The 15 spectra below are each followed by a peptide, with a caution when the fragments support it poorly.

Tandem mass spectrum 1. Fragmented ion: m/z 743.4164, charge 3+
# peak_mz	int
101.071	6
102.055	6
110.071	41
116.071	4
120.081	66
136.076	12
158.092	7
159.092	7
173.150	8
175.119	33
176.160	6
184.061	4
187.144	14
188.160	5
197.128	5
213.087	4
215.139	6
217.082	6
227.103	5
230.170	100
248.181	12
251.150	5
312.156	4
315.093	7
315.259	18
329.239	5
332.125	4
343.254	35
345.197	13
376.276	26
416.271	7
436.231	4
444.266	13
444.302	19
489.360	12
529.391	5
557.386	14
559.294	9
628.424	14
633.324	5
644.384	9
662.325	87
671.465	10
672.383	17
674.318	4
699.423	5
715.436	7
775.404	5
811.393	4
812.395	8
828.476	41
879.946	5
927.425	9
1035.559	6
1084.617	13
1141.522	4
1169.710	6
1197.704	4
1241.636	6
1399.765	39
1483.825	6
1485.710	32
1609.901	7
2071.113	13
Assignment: [+229.1629]-YGK[+229.1629]YNISDPLMALQR selected as M+1, favoured
Identified fragments:
y1 175.119
y7 828.476
b5 1084.617
b6 1197.704
b8 1399.765
b10 1609.901
y1-NH3 158.092
a6 1169.710
immonium Q 101.071
immonium Y 136.076
tag ion 230.170

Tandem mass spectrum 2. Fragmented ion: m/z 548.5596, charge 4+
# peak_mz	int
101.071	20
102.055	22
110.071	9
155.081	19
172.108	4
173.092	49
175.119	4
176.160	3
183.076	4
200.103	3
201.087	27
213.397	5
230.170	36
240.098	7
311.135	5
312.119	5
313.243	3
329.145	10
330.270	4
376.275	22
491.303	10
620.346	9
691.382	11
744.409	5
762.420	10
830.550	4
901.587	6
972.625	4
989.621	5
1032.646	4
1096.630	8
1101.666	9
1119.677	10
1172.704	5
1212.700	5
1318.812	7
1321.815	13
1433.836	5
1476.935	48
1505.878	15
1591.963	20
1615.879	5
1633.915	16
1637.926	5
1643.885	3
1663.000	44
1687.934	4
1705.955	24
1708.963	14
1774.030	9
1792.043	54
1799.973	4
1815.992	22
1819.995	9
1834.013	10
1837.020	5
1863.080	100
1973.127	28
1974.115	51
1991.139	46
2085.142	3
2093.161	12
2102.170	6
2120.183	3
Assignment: AEQAEADK[+229.1629]K[+229.1629]AAEDK[+229.1629], secure
Identified fragments:
y1 376.275
y2 491.303
y3 620.346
y4 691.382
y5 762.420
y6 1119.677
y7 1476.935
y8 1591.963
y9 1663.000
y10 1792.043
y11 1863.080
y12 1991.139
y13 2120.183
b2 201.087
b3 329.145
y5-H2O 744.409
y6-H2O 1101.666
y10-H2O 1774.030
y12-H2O 1973.127
y12-NH3 1974.115
y13-H2O 2102.170
b2-H2O 183.076
b3-H2O 311.135
b3-NH3 312.119
a2 173.092
int QA-CO 172.108
int QA 200.103
int DK[+229.1629]K[+229.1629] 830.550
int ADK[+229.1629]K[+229.1629] 901.587
immonium Q 101.071
immonium E 102.055
tag ion 230.170

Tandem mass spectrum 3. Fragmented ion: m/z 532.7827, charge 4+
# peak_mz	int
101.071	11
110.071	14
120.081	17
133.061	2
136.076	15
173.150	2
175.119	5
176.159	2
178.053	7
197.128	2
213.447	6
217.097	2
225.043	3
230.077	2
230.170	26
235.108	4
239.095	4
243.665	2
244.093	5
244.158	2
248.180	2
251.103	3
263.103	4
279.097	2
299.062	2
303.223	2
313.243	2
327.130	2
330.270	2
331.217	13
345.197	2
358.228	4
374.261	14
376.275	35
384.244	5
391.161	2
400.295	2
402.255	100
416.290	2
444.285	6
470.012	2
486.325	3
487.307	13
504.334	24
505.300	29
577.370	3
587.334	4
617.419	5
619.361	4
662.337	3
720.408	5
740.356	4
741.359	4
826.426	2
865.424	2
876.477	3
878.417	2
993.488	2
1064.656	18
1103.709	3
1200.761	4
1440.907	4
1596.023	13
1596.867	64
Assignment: FDQQK[+229.1629]NDYDQLQK[+229.1629], secure
Identified fragments:
y1 376.275
y2 504.334
y3 617.419
b2 263.103
b3 391.161
b5 876.477
y2-H2O 486.325
y2-NH3 487.307
y2-NH3²⁺ 244.158
a2 235.108
int K[+229.1629]ND 587.334
immonium Q 101.071
immonium F 120.081
immonium Y 136.076
tag ion 230.170

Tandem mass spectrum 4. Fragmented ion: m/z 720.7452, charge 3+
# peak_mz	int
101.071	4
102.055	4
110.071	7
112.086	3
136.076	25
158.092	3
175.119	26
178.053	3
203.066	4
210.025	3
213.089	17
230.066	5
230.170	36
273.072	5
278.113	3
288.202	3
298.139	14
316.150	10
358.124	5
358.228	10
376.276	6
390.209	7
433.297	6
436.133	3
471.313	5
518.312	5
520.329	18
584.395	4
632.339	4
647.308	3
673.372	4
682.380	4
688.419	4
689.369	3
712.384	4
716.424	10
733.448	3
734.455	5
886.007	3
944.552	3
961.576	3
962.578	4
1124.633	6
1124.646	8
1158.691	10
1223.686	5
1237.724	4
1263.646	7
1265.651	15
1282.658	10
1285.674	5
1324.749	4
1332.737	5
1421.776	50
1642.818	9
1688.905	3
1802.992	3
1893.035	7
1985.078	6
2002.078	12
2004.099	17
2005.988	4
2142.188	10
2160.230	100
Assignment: [+229.1629]-QLLNESQQK[+229.1629]IESQR selected as M+1, favoured
Identified fragments:
y1 175.119
y3 390.209
y5 632.339
y9 1332.737
y12 1688.905
b1 358.228
b2 471.313
b3 584.395
b13 1985.078
y1-NH3 158.092
immonium Q 101.071
immonium E 102.055
immonium R-NH3 112.086
tag ion 230.170

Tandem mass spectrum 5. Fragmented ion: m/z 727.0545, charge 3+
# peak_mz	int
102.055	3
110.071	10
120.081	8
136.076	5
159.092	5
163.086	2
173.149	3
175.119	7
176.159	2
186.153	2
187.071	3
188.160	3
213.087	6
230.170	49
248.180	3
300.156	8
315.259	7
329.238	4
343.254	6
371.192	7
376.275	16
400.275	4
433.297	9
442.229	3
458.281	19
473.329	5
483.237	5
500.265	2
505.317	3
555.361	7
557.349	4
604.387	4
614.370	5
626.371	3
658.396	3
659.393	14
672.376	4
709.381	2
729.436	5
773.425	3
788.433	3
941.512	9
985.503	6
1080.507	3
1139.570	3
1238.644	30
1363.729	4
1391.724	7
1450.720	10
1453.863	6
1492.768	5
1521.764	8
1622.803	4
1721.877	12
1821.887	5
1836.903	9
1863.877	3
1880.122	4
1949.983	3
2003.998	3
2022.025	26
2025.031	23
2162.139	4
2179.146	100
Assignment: [+229.1629]-IDVTAPDVSIEEPEGK[+229.1629] and a sodium ion in place of a proton (+21.982 Da), position not fixed by the fragments, probable
Identified fragments:
y1 376.275
y2 433.297
y4 659.393
y5 788.433
y8 1139.570
y9 1238.644
y11 1450.720
y12 1521.764
y13 1622.803
y14 1721.877
y15 1836.903
b1 343.254
b2 458.281
b3 557.349
b4 658.396
b5 729.436
b7 941.512
b11 1391.724
a1 315.259
a11 1363.729
parent 2179.146
immonium E 102.055
tag ion 230.170

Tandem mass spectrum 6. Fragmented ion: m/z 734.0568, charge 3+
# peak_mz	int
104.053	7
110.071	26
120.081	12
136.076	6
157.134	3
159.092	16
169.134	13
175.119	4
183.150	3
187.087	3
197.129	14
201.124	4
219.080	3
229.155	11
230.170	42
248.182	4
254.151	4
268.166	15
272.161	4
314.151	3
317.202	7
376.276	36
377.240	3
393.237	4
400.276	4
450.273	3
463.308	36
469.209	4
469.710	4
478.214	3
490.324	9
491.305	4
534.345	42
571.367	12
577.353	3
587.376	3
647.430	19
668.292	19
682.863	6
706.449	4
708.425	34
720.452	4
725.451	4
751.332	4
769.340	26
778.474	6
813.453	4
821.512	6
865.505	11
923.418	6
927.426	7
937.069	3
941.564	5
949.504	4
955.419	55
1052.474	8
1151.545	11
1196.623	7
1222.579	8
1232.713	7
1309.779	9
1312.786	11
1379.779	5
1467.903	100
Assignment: [+229.1629]-YC[+57.0215]N[+0.9840]TWPVAISMLASK[+229.1629], secure
Identified fragments:
y1 376.276
y2 463.308
y3 534.345
y4 647.430
y5 778.474
y6 865.505
b1 393.237
b3 668.292
b4 769.340
b5 955.419
b6 1052.474
b7 1151.545
b8 1222.579
b4-H2O 751.332
a5 927.426
int PV-CO 169.134
int PV 197.129
int IS 201.124
int SM 219.080
int AIS-H2O 254.151
int PVA 268.166
int AIS 272.161
immonium M 104.053
immonium Y 136.076
immonium W 159.092
tag ion 230.170

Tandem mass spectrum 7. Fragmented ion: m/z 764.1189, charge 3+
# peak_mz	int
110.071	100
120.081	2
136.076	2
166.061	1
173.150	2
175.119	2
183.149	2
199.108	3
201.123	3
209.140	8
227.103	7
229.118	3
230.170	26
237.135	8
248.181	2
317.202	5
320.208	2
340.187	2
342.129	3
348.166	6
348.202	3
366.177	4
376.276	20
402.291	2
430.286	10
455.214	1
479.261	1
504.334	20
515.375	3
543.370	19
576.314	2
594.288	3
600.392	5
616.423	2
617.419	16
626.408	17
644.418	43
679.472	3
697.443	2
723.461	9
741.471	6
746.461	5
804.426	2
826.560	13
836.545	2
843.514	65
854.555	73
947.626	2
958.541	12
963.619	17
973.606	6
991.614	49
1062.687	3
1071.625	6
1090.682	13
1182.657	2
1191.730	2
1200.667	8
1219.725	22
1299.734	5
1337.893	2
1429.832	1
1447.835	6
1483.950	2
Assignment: [+229.1629]-SLLTPLHVEIDPEIQK[+229.1629], secure
Identified fragments:
y1 376.276
y2 504.334
y3 617.419
y4 746.461
y5 843.514
y6 958.541
y7 1071.625
y8 1200.667
y9 1299.734
b1 317.202
b2 430.286
b3 543.370
b4 644.418
b5 741.471
b6 854.555
b7 991.614
b8 1090.682
b9 1219.725
b11 1447.835
y3-NH3 600.392
y8-H2O 1182.657
b4-H2O 626.408
b5-H2O 723.461
b6-H2O 836.545
b7-H2O 973.606
b11-H2O 1429.832
a2 402.291
a3 515.375
a4 616.423
a6 826.560
a7 963.619
a8 1062.687
a9 1191.730
int TP 199.108
int VE-CO 201.123
int HV-CO 209.140
int PE 227.103
int VE 229.118
int HV 237.135
int PEI 340.187
int DPE 342.129
int HVE-H2O 348.166
int PLH 348.202
int HVE 366.177
int EIDP 455.214
int LHVE 479.261
int PLHVE 576.314
immonium H 110.071
tag ion 230.170

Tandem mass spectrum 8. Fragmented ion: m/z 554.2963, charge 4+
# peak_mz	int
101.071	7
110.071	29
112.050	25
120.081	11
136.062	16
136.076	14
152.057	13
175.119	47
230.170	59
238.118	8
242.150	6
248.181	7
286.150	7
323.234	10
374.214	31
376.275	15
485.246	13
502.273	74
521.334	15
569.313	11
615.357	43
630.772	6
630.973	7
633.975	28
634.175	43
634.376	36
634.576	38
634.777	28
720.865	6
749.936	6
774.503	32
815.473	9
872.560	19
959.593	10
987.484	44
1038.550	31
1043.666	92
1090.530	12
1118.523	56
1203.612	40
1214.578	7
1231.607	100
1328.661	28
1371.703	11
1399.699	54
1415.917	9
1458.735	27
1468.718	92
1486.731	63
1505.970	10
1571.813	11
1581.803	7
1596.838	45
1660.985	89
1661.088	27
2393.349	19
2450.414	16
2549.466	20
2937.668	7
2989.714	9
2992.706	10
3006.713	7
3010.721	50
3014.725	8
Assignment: [+229.1629]-DGYRHEMLPASLIQAQR, secure
Identified fragments:
y1 175.119
y3 374.214
y4 502.273
y5 615.357
y7 815.473
b6 987.484
b7 1118.523
b8 1231.607
b9 1328.661
b10 1399.699
b11 1486.731
y2-NH3 286.150
y4-NH3 485.246
b8-NH3 1214.578
b11-H2O 1468.718
b12-H2O 1581.803
a7 1090.530
a8 1203.612
a10 1371.703
a11 1458.735
int IQ 242.150
immonium Q 101.071
immonium H 110.071
immonium Y 136.076
tag ion 230.170

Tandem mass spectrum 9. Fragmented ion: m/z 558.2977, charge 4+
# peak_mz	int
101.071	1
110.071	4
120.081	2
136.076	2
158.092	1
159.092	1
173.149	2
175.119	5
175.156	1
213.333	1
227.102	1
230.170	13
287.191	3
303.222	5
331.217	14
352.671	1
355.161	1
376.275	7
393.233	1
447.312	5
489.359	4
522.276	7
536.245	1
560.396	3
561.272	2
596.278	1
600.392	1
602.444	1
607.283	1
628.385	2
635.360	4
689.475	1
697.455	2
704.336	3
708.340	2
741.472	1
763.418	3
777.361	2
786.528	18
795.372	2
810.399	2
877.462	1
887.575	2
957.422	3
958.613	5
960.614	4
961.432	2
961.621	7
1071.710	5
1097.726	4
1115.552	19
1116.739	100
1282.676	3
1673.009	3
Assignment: [+229.1629]-YEIQNAPEQAC[+57.0215]HLAK[+229.1629], probable
Identified fragments:
y1 376.275
y2 447.312
y3 560.396
y4 697.455
y9 1282.676
b1 393.233
b2 522.276
b3 635.360
b4 763.418
b5 877.462
immonium Q 101.071
immonium H 110.071
immonium Y 136.076
tag ion 230.170

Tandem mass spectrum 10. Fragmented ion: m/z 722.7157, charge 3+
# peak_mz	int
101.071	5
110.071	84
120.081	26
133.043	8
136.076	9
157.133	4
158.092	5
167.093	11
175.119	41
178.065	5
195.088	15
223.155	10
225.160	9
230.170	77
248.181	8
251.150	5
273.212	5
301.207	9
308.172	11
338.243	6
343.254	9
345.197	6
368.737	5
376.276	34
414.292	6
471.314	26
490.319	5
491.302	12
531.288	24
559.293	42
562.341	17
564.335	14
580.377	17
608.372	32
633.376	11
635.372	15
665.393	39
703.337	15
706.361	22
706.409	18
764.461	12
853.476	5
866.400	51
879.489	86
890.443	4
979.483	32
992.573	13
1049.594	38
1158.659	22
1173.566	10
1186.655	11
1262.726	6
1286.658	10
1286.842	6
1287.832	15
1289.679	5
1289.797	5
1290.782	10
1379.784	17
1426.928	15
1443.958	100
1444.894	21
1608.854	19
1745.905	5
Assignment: [+229.1629]-ALGHGVDLGHIYGDNLER selected as M+1, secure
Identified fragments:
y1 175.119
y4 531.288
y6 703.337
y7 866.400
y8 979.483
y10 1173.566
y11 1286.658
b1 301.207
b2 414.292
b3 471.314
b4 608.372
b5 665.393
b6 764.461
b7 879.489
b8 992.573
b9 1049.594
b10 1186.655
y1-NH3 158.092
a1 273.212
a4 580.377
a10 1158.659
int GH-CO 167.093
int GH 195.088
int HI-CO 223.155
int HI 251.150
int LGH 308.172
immonium H 110.071
immonium Y 136.076
tag ion 230.170

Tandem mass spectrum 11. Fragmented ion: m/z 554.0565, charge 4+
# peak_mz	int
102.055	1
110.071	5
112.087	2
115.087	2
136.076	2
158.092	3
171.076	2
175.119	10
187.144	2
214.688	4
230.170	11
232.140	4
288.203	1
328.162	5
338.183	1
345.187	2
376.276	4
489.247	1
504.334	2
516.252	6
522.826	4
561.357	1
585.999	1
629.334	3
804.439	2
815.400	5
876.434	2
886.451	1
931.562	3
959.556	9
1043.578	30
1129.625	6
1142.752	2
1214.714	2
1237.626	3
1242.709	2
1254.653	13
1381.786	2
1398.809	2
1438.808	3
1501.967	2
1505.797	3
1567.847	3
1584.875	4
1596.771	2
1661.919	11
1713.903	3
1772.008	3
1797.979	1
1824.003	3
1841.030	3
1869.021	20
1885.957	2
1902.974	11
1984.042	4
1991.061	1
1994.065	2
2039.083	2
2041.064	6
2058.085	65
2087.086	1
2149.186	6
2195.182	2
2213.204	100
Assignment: [+229.1629]-GEK[+229.1629]GEP[+15.9949]GLRGEIGNP[+15.9949]GR, favoured
Identified fragments:
y1 175.119
y2 232.140
y3 345.187
y5 516.252
y6 629.334
y8 815.400
y12 1254.653
y15 1797.979
b5 959.556
b7 1129.625
b8 1242.709
b9 1398.809
b11 1584.875
b14 1869.021
b16 2039.083
y1-NH3 158.092
y3-NH3 328.162
y12-NH3 1237.626
b9-NH3 1381.786
b10-NH3 1438.808
b11-NH3 1567.847
a5 931.562
a8 1214.714
a14 1841.030
parent 2213.204
immonium E 102.055
immonium R-NH3 112.087
tag ion 230.170

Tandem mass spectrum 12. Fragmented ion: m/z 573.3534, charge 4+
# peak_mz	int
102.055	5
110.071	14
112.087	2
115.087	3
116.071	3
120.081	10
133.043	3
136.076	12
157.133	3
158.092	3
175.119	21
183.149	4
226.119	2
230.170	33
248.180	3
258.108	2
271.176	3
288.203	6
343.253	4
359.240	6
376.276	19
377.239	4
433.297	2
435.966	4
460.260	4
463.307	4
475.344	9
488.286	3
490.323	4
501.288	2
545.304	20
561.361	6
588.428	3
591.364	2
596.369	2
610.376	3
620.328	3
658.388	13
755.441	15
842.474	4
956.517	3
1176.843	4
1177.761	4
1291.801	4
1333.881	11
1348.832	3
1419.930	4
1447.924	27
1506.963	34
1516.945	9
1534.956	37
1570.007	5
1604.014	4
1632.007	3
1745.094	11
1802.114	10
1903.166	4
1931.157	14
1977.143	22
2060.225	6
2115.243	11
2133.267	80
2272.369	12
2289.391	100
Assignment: [+229.1629]-FK[+229.1629]K[+229.1629]LENSPLGEALR selected as M+1, secure
Identified fragments:
y1 175.119
y2 288.203
y3 359.240
y4 488.286
y5 545.304
y6 658.388
y7 755.441
y8 842.474
y9 956.517
b1 377.239
b5 1333.881
b6 1447.924
b7 1534.956
b8 1632.007
b9 1745.094
b10 1802.114
b11 1931.157
y1-NH3 158.092
y2-NH3 271.176
b7-H2O 1516.945
a6 1419.930
a7 1506.963
a8 1604.014
a11 1903.166
parent 2289.391
int GEA 258.108
immonium E 102.055
immonium R-NH3 112.087
immonium F 120.081
tag ion 230.170

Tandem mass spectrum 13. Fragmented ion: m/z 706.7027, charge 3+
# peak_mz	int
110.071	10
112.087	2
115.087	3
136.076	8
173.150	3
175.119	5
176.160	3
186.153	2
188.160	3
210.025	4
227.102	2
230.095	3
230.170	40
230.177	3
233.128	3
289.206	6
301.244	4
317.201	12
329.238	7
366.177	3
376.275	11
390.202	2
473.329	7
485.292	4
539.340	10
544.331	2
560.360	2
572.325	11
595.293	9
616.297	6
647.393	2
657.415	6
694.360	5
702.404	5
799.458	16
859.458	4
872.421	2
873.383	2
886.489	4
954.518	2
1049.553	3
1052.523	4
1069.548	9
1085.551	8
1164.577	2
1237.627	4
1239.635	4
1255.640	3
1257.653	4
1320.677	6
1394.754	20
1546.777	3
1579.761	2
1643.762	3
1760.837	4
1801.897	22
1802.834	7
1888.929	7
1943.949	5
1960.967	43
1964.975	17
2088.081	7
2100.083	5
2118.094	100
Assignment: [+229.1629]-SPASPERDYSPYYK[+229.1629], secure
Identified fragments:
y1 376.275
y2 539.340
y3 702.404
y4 799.458
y5 886.489
y6 1049.553
y7 1164.577
y8 1320.677
y10 1546.777
y13 1801.897
b1 317.201
b3 485.292
b4 572.325
b7 954.518
b8 1069.548
b12 1579.761
b8-NH3 1052.523
a1 289.206
a4 544.331
parent 2118.094
immonium R-NH3 112.087
immonium Y 136.076
tag ion 230.170

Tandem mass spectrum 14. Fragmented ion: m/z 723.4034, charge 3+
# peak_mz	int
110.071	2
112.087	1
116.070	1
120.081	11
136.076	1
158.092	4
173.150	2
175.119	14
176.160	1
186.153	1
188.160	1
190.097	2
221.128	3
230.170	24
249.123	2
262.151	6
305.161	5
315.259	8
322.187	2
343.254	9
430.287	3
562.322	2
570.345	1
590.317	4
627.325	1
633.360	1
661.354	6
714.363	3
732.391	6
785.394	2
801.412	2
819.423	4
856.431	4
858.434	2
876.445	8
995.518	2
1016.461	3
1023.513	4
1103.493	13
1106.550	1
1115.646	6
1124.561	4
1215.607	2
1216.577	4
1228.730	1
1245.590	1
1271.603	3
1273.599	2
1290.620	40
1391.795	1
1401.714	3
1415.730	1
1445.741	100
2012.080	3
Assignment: [+229.1629]-EK[+229.1629]NGIDIYSLTVDSR, favoured
Identified fragments:
y1 175.119
y2 262.151
b6 1115.646
b7 1228.730
b8 1391.795
y1-NH3 158.092
immonium R-NH3 112.087
immonium Y 136.076
tag ion 230.170

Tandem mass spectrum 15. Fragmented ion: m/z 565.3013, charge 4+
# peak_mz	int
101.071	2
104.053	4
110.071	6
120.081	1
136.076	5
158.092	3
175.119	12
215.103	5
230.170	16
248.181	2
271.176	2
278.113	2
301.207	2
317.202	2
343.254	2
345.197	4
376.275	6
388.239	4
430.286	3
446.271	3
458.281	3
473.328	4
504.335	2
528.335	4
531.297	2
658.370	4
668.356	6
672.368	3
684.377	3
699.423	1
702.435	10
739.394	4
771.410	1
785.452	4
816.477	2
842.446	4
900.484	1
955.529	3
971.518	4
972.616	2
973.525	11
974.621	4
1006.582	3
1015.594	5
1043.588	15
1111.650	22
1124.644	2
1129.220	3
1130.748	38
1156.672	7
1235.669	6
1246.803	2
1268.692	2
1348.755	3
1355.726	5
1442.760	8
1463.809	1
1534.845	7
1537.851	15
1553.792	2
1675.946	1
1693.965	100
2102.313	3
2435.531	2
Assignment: [+229.1629]-SAPAMQSSGSFNYARPK[+229.1629] selected as M+1, probable
Identified fragments:
y1 376.275
y2 473.328
y7 1124.644
y9 1268.692
y10 1355.726
y11 1442.760
b1 317.202
b2 388.239
y12-NH3 1553.792
immonium Q 101.071
immonium M 104.053
immonium F 120.081
immonium Y 136.076
tag ion 230.170

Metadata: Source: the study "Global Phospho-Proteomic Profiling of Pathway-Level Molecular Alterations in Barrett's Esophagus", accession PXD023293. The sample material stems from Homo sapiens. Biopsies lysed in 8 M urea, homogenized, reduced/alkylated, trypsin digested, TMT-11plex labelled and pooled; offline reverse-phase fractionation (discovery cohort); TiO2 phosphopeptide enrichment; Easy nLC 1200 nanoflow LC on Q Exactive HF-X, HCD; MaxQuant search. The proteins had been digested by trypsin. The measurements were made on Q Exactive HF-X. Where isotope peaks gave a fragment's charge, it was converted to its singly charged m/z.